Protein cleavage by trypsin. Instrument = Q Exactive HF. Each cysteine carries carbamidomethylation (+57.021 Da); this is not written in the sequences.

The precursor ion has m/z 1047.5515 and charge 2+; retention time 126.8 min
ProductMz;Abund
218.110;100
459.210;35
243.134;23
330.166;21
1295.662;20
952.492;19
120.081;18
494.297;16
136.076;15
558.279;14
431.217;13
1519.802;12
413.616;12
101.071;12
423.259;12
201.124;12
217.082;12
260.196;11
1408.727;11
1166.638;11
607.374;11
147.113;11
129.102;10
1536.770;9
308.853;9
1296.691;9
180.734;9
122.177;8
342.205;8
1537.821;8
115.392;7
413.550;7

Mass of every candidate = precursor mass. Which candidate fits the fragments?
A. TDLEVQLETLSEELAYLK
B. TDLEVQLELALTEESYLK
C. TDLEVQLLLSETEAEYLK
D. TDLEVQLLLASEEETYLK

Choice A (TDLEVQLETLSEELAYLK).

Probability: 0.99
Peak assignments: y1 147.113, y2 260.196, y3 423.259, y4 494.297, y5 607.374, y8 952.492, y10 1166.638, y11 1295.662, b2 217.082, b3 330.166, b4 459.210, b5 558.279, y1-H2O 129.102, y13-NH3 1519.802, internal LS 201.124, internal LE 243.134, internal LEV 342.205, Imm-Q 101.071, Imm-Y 136.076